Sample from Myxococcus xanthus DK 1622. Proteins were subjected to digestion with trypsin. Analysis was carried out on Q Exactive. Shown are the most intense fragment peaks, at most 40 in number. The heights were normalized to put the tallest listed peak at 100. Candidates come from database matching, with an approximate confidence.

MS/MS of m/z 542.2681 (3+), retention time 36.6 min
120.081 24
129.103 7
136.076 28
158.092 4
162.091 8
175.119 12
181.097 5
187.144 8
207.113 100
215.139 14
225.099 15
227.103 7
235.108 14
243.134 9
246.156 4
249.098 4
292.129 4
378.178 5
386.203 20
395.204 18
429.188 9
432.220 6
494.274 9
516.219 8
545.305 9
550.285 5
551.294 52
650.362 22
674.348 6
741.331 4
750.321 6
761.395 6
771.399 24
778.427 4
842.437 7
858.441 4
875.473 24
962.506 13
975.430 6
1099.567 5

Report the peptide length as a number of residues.
The peptide is 14 residues long.

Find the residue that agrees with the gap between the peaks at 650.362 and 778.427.
The spacing comes out at 128.065. That corresponds to glutamine (Q), residue mass 128.059.

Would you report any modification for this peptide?
No modifications to list.

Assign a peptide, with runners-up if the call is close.
SFYQHSPQVGVGYR [0.99]

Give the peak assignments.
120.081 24 immonium F
129.103 7 ?
136.076 28 immonium Y
158.092 4 y1-NH3
162.091 8 ?
175.119 12 y1
181.097 5 ?
187.144 8 ?
207.113 100 a2
215.139 14 ?
225.099 15 int. HS
227.103 7 ?
235.108 14 b2
243.134 9 ?
246.156 4 ?
249.098 4 ?
292.129 4 int. YQ
378.178 5 y3-NH3
386.203 20 ?
395.204 18 y3
429.188 9 int. YQH
432.220 6 ?
494.274 9 y4
516.219 8 int. YQHS
545.305 9 ?
550.285 5 y10^2+
551.294 52 y5
650.362 22 y6
674.348 6 ?
741.331 4 ?
750.321 6 b6
761.395 6 y7-NH3
771.399 24 ?
778.427 4 y7
842.437 7 ?
858.441 4 y8-NH3
875.473 24 y8
962.506 13 y9
975.430 6 b8
1099.567 5 y10
Probably mixed in: ELAPELGEAR, 2+, precursor 542.79. Ions: b2 = 243.134, y2 = 246.156, y4 = 432.220, y5 = 545.305, y6 = 674.348, y7 = 771.399, y8 = 842.437